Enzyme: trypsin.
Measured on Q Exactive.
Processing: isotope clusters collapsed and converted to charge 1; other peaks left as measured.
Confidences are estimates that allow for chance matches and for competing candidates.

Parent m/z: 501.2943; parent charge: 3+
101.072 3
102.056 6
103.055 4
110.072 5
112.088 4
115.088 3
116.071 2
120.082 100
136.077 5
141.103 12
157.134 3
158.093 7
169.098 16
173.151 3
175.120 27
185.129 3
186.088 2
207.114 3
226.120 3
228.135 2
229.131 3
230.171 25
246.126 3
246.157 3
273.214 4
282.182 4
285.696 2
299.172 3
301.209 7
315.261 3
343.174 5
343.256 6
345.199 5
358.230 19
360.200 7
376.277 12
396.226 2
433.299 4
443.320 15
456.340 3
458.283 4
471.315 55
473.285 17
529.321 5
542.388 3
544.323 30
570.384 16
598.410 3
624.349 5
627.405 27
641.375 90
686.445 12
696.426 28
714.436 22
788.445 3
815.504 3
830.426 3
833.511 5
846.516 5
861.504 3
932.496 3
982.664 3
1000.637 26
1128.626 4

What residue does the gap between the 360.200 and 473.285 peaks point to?
The spacing comes out at 113.085. That corresponds to leucine or isoleucine (L/I), residue mass 113.084.

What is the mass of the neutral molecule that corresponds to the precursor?
The m/z less the proton mass (1.00728), all multiplied by 3, is 1500.861 Da.

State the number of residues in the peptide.
13 residues.

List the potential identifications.
1. [+229.1629]-AGIVGSFPALNAR, near certain

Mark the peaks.
immonium F: 120.082
y6: 641.375
b3: 471.315
y5: 544.323
b6-18: 696.426
b5: 627.405
y1: 175.120
cleaved tag: 230.171
b6: 714.436
b2: 358.230
y4: 473.285
PA internal: 169.098
b4: 570.384
a3: 443.320
a6: 686.445
PA-28 internal: 141.103
b1: 301.209
y1-17: 158.093
y3: 360.200
a7: 833.511
y3-17: 343.174
y6-17: 624.349
PAL internal: 282.182
immonium R-17: 112.088
a1: 273.214
y2-17: 229.131
ALN internal: 299.172
y9: 932.496
y7: 788.445
b7: 861.504
a4: 542.388
AL-28 internal: 157.134
AL internal: 185.129
y2: 246.157
LN internal: 228.135
PALN internal: 396.226
NA internal: 186.088